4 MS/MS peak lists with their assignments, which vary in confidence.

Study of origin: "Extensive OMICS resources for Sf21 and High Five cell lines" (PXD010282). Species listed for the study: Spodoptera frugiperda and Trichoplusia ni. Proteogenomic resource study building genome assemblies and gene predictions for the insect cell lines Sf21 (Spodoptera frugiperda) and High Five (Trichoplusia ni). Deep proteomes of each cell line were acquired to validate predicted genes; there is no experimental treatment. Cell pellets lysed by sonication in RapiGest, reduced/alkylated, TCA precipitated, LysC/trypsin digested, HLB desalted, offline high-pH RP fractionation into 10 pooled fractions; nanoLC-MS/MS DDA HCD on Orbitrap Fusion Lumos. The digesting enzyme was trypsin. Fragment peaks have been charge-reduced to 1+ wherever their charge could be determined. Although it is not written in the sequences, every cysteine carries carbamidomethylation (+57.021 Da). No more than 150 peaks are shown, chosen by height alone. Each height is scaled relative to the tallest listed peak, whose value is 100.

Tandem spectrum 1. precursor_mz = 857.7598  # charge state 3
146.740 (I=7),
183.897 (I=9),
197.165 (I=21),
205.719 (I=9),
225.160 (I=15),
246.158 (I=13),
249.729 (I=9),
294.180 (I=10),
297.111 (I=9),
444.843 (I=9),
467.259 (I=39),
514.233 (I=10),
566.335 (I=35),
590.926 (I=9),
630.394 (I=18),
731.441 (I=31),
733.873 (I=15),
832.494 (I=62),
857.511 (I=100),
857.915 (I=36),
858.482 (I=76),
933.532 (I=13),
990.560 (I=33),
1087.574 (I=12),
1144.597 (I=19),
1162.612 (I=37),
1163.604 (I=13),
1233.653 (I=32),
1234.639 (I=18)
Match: unidentified

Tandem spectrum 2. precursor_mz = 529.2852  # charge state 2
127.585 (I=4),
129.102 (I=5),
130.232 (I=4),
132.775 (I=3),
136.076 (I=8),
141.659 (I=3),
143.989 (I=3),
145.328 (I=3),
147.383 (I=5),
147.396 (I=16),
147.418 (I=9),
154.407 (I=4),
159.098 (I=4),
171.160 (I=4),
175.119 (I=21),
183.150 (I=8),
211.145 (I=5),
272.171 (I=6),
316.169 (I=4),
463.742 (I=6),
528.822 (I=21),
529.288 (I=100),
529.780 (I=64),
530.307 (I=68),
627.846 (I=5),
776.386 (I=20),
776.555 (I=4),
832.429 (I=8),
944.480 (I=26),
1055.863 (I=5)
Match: not identified

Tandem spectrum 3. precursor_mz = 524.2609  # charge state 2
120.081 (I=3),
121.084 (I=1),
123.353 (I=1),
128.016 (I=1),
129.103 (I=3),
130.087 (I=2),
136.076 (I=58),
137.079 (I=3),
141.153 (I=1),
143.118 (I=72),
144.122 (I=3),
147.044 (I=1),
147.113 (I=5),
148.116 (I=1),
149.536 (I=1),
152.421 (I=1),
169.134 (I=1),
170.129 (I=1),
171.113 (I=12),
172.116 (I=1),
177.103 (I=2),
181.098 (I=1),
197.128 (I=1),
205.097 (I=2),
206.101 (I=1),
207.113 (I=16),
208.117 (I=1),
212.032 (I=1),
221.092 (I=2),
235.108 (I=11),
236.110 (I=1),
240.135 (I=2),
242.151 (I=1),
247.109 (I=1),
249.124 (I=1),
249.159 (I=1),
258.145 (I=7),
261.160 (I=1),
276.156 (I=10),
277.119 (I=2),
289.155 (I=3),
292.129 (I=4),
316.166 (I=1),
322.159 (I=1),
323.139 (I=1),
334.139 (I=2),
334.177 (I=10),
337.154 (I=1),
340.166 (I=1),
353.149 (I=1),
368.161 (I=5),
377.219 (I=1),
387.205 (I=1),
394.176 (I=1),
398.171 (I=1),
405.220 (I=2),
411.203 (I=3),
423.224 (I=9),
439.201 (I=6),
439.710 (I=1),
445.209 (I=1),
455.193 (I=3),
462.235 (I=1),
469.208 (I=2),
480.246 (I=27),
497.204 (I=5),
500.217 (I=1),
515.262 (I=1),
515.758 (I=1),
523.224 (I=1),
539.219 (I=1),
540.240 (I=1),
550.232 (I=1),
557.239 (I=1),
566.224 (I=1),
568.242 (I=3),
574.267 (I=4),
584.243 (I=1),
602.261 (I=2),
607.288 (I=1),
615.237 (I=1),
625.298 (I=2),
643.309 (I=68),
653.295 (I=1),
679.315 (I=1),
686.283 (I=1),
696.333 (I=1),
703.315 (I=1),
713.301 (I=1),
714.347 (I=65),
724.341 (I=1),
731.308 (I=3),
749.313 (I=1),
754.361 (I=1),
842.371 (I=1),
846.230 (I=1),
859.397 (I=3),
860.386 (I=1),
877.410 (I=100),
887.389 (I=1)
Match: GIYAYGFEK, probability 90%
Bonds covered: 7 of 8
Fragment annotation: 120.081 [imm(F)] | 121.084 [imm(F) 13C] | 129.103 [y1-H2O] | 130.087 [y1-NH3] | 136.076 [imm(Y)] | 137.079 [imm(Y) 13C] | 143.118 [a2] | 144.122 [a2 13C] | 147.113 [y1] | 148.116 [y1 13C] | 171.113 [b2] | 172.116 [b2 13C] | 177.103 [internal GF-CO] | 205.097 [internal GF] | 206.101 [internal GF 13C] | 207.113 [internal YA-CO] | 208.117 [internal YA-CO 13C] | 221.092 [internal YG] | 235.108 [internal YA] | 236.110 [internal YA 13C] | 249.124 [internal FE-CO] | 258.145 [y2-H2O] | 276.156 [y2] | 277.119 [internal FE] | 292.129 [internal AYG] | 316.166 [b3-H2O] | 322.159 [y5^2] | 334.139 [internal GFE] | 334.177 [b3] | 368.161 [internal YGF] | 387.205 [b4-H2O] | 398.171 [internal YAY] | 423.224 [y3] | 439.201 [internal AYGF] | 455.193 [internal YAYG] | 462.235 [y4-H2O] | 480.246 [y4] | 497.204 [internal YGFE] | 607.288 [b6-H2O] | 625.298 [b6] | 643.309 [y5] | 696.333 [y6-H2O] | 714.347 [y6] | 754.361 [b7-H2O] | 859.397 [y7-H2O] | 860.386 [y7-NH3] | 877.410 [y7]

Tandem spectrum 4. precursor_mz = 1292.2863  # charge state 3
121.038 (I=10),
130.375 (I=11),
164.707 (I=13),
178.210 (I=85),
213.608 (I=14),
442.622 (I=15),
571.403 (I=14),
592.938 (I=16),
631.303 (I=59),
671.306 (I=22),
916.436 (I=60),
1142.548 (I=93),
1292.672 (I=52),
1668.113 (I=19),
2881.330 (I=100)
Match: SNDPASVPLLPPGANPPYPSNPYASASAPEPSTPGSDQK, probability 60%
Fragment annotation: 631.303 [y6] | 671.306 [b7] | 916.436 [y9] | 1142.548 [y11] | 2881.330 [y29]